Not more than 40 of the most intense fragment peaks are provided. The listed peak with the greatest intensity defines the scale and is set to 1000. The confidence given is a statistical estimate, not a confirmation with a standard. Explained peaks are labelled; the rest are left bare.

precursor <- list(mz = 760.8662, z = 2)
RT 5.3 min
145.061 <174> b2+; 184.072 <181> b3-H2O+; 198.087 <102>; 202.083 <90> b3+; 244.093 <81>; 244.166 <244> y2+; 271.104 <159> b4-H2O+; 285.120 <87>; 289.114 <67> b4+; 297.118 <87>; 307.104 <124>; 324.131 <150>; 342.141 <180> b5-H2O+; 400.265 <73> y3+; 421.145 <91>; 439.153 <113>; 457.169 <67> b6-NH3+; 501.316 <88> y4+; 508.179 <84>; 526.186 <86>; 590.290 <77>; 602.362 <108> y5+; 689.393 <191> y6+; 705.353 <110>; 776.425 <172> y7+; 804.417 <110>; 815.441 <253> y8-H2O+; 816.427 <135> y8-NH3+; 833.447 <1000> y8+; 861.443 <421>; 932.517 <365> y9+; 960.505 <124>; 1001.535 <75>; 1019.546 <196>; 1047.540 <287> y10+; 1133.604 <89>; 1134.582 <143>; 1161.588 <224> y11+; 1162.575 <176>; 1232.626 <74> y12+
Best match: GSGSANS[+27.9949]VGSSTTRPK
Confidence: favoured
Other possibilities: GSGSANSVGS[+27.9949]STTRPK, outside chance

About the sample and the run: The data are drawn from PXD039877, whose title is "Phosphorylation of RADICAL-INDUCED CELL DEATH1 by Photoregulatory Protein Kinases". The sample under study is from Arabidopsis thaliana. The study asks which kinases phosphorylate the plant transcriptional co-regulator RCD1 and where. Recombinant GST-RCD1 was phosphorylated in vitro by each of four photoregulatory protein kinases (PPK1-4) or left without kinase, and phosphopeptides were mapped by LC-MS/MS; an in vivo immunoprecipitate of RCD1 from Arabidopsis was also analysed. Conditions of this sample: material: recombinant GST-RCD1 protein; treatment: in vitro kinase assay with GST-PPK1; extract: TiO2 phosphopeptide enrichment. Proteins were proteolysed with trypsin. Spectra were acquired by HCD fragmentation; the instrument was Q Exactive HF.